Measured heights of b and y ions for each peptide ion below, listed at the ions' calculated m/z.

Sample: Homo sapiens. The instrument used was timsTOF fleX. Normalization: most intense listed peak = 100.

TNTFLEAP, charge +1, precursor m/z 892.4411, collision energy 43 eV
464.214 / 100 = b4
577.298 / 59 = b5
677.350 / 99 = y6
706.341 / 67 = b6
777.378 / 73 = b7

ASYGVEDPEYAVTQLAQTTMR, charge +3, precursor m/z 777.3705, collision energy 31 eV
636.313 / 97 = y5
691.858 / 97 = y12++
707.350 / 51 = y6
722.299 / 76 = b7
820.435 / 54 = y7
862.420 / 78 = y15++
948.395 / 100 = b9
948.493 / 46 = y8
1049.541 / 59 = y9
1182.495 / 60 = b11

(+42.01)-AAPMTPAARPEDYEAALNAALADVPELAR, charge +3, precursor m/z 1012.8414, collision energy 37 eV
413.185 / 43 = b4
488.283 / 27 = y4
492.280 / 51 = y9++
514.233 / 35 = b5
563.317 / 53 = y11++
585.336 / 62 = y5
620.338 / 60 = y12++
682.323 / 53 = b7
684.404 / 51 = y6
771.848 / 37 = b14++
799.431 / 58 = y7
807.367 / 23 = b15++
842.885 / 26 = b16++
870.468 / 38 = y8
899.427 / 43 = b17++
951.484 / 36 = y18++
956.449 / 100 = b18++
983.552 / 39 = y9
991.967 / 38 = b19++
1027.486 / 5 = b20++
1054.589 / 25 = y10
1084.028 / 38 = b21++
1119.547 / 45 = b22++
1125.626 / 10 = y11
1135.556 / 6 = b11
1177.060 / 24 = b23++
1226.594 / 60 = b24++
1239.669 / 16 = y12
1352.753 / 18 = y13
1396.184 / 5 = b27++
1431.703 / 42 = b28++

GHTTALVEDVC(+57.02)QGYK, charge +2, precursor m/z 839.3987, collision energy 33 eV
468.220 / 82 = b5
581.304 / 83 = b6
655.287 / 56 = y5
680.373 / 85 = b7
869.382 / 56 = y7
924.442 / 63 = b9
998.425 / 100 = y8
1097.493 / 64 = y9

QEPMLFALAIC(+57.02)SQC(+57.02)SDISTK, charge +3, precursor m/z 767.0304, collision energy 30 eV
258.108 / 54 = b2
335.193 / 43 = y3
469.716 / 100 = y8++
513.232 / 43 = y9++
593.247 / 49 = y10++
599.286 / 56 = b5
649.789 / 6 = y11++
650.336 / 30 = y6
685.308 / 42 = y12++
746.354 / 30 = b6
810.366 / 25 = y7
817.391 / 19 = b7
930.475 / 45 = b8
938.425 / 25 = y8
1001.512 / 47 = b9
1021.491 / 52 = y18++
1025.457 / 75 = y9
1114.597 / 38 = b10
1185.487 / 50 = y10
1274.627 / 23 = b11
1298.572 / 37 = y11
1369.609 / 40 = y12
1553.730 / 6 = y14

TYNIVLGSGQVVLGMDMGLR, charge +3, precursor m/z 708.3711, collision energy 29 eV
476.265 / 86 = y4
492.245 / 38 = b4
591.292 / 49 = y5
591.314 / 28 = b5
722.332 / 43 = y6
779.354 / 68 = y7
892.438 / 100 = y8
1033.531 / 59 = b10
1132.600 / 66 = b11
1231.668 / 61 = b12

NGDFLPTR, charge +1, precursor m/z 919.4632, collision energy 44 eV
373.219 / 100 = y3
486.303 / 66 = y4
547.251 / 33 = b5
633.372 / 62 = y5
805.420 / 58 = y7

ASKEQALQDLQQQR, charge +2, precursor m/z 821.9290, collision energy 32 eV
416.214 / 81 = b4
544.273 / 100 = b5
615.310 / 84 = b6
672.379 / 38 = y5
915.464 / 73 = y7
1571.814 / 9 = y13

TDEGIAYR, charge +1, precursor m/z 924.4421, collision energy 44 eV
346.124 / 68 = b3
403.146 / 37 = b4
579.325 / 44 = y5
587.267 / 100 = b6
708.367 / 74 = y6

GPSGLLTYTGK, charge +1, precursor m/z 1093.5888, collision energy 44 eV
468.245 / 100 = y4
569.293 / 76 = y5
626.351 / 26 = b7
682.377 / 93 = y6
789.414 / 77 = b8
795.461 / 58 = y7
852.483 / 24 = y8
890.462 / 16 = b9
1036.567 / 32 = y10

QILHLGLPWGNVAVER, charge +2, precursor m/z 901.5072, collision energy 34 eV
403.230 / 88 = y3
573.336 / 41 = y5
687.378 / 100 = y6
1229.679 / 24 = b11
1399.784 / 12 = b13

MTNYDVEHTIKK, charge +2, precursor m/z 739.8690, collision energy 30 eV
347.138 / 13 = b3
388.292 / 62 = y3
626.398 / 94 = y5
755.441 / 53 = y6
854.509 / 100 = y7
969.536 / 62 = y8
990.399 / 35 = b8
1132.600 / 74 = y9
1246.643 / 29 = y10

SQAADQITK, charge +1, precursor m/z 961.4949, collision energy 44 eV
358.172 / 27 = b4
361.245 / 48 = y3
489.303 / 100 = y4
601.258 / 73 = b6
604.330 / 90 = y5
675.367 / 69 = y6
714.342 / 78 = b7

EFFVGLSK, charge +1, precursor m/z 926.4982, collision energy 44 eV
404.250 / 49 = y4
424.187 / 97 = b3
503.319 / 23 = y5
580.277 / 54 = b5
650.387 / 62 = y6
693.361 / 65 = b6
797.456 / 100 = y7